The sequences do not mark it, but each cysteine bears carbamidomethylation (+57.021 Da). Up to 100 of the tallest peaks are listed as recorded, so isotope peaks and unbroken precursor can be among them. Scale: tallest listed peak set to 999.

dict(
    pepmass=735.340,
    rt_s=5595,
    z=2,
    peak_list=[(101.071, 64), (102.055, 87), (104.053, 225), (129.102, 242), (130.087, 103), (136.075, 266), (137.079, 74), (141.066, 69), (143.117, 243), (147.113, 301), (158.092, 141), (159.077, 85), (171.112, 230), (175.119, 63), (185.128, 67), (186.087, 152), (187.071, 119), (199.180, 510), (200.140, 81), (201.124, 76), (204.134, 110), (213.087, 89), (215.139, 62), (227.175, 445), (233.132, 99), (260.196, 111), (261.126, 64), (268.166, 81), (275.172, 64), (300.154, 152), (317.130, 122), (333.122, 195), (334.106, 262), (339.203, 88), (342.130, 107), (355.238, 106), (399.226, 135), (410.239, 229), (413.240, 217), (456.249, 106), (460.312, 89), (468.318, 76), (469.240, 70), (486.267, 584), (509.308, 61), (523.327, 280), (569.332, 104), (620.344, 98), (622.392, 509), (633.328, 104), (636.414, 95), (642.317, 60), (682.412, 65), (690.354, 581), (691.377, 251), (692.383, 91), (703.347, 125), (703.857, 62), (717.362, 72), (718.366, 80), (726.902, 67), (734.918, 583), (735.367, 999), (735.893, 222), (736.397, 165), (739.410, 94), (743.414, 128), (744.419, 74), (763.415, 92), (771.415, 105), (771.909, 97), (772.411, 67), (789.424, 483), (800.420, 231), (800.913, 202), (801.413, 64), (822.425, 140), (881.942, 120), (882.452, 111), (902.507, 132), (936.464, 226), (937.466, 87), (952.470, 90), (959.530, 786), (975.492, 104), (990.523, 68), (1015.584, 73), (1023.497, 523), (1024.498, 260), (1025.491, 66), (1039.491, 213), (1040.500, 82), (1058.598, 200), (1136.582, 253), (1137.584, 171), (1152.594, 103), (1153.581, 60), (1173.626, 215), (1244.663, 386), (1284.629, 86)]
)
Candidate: DAM[Oxidation]LSNMACSLIK, 90%
Modified residues: oxidation on M3; Theoretical neutral mass: 1468.6724 Da; Share of listed intensity explained: 22%; Bonds covered: 10 of 12; Taxon: Parabacteroides distasonis; Observed mass: 1468.665 Da; Residues the ladder does not order: D1-A2, S10-L11
Fragment assignments:
147.113,y1
260.196,y2
460.312,y4
620.344,y5
691.377,y6
822.425,y7
936.464,y8
1023.497,y9
1136.582,y10
642.317,y11^2
187.071,b2
334.106,b3
129.102,y1-H2O
130.087,y1-NH3
159.077,a2
703.347,p-CH4SO^2
104.053,immonium M
692.383,y6 13C
937.466,y8 13C
1024.498,y9 13C
1137.584,y10 13C
Likely co-fragmented peptide: LLADVGLVGFPNAGK, charge 2, m/z 735.92; its peaks: y2 204.134, b2 227.175, y3 275.172, b4 413.240, y5 486.267, b6 569.332, b7 682.412, y7 690.354, y8 789.424, y9 902.507, y10 959.530, y11 1058.598, y12 1173.626, y13 1244.663

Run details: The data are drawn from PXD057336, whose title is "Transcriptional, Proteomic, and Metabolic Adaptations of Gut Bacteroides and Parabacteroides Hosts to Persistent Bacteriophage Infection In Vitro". The digesting enzyme was trypsin. Instrument: Orbitrap Exploris 480; fragmentation: HCD.